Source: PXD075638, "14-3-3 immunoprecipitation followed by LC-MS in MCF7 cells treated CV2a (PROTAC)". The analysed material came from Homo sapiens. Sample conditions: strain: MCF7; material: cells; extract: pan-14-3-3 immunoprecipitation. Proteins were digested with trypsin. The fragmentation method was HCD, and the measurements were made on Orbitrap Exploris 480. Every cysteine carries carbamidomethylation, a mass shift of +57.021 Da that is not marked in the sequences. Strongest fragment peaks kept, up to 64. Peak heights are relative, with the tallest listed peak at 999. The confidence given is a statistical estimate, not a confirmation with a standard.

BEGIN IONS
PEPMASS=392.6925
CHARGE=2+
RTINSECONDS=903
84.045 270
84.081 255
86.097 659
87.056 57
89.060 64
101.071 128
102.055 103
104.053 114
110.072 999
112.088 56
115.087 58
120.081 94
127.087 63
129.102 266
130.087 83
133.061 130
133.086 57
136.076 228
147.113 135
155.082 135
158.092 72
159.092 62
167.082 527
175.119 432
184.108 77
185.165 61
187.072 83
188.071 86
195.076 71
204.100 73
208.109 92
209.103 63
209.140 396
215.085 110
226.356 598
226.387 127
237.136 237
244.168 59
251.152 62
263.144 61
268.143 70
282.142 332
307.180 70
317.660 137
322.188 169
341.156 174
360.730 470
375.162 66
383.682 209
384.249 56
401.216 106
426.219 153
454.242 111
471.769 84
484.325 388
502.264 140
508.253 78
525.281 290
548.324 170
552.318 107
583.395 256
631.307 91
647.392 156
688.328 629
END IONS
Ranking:
  QMALHAN 95%
Mods: none
Elemental formula: C32H53N11O10S
Precursor mass error: +0.9 ppm
Intensity explained: 36%
Cleavages seen: 5 of 6
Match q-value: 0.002
From protein: Tuberin (TSC2, P49815)
Residues: 1714-1720
Species: Homo sapiens
Precursor neutral mass: 783.370 Da
Peptide ends: one end was not made by the enzyme
Peak identities:
mz,ion
84.045,imm Q-NH3
86.097,imm L/I
87.056,imm N
101.071,a1
104.053,imm M
110.072,imm H
133.061,y1
187.072,y2-NH3
204.100,y2
263.144,y5++
282.142,b5-H2O++
317.660,b6-H2O++
322.188,internal ALH
341.156,y3
383.682,precursor-H2O++
426.219,b4-H2O
454.242,y4
508.253,y5-NH3
525.281,y5